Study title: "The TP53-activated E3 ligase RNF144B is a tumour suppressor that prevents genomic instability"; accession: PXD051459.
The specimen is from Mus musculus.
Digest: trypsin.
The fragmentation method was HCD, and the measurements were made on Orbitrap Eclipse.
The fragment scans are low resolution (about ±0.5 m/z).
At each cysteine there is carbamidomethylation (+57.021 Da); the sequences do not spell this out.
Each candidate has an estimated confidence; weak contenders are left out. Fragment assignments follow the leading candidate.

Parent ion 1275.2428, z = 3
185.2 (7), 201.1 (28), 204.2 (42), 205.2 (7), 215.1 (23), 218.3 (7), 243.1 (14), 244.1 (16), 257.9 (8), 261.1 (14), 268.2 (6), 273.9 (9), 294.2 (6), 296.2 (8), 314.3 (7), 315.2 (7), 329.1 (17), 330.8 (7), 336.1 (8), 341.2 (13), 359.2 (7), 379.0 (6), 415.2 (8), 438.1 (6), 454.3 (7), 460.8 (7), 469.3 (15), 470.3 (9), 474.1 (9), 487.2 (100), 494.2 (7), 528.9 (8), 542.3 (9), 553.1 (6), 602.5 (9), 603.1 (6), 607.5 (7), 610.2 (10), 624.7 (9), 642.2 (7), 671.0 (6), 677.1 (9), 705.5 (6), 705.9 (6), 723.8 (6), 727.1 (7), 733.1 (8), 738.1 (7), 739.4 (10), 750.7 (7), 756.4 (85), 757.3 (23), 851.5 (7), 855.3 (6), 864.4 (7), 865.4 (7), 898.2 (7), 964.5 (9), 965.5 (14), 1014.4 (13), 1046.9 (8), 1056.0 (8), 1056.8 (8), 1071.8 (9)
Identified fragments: 261.1 [y2]; 487.2 [y4]; 756.4 [y7]; 855.3 [y8]; 1056.0 [y19++]; 243.1 [b2]; 314.3 [b3]; 469.3 [y4-H2O]; 296.2 [b3-H2O]; 215.1 [a2]; 415.2 [a4]; 244.1 [y2-NH3 or y4++]; 739.4 [b7-H2O or y7-NH3]
Possible peptides:
- EIAEQADEDNIVDAAENNSGEQRPMEIVPGDPENK	0.90
PTMs: none
Precursor error: -1.6 ppm
Explained intensity: 40%
Source protein: tRNA (adenine(58)-N(1))-methyltransferase non-catalytic subunit TRM6 (Trmt6, Q8CE96)
Position in protein: 297-331
Protein's organism: Mus musculus
Neutral mass: 3822.707 Da
Order not shown by the fragments: E1-I2, E4-E16, N17-I27, P29-D31, P32-E33, N34-K35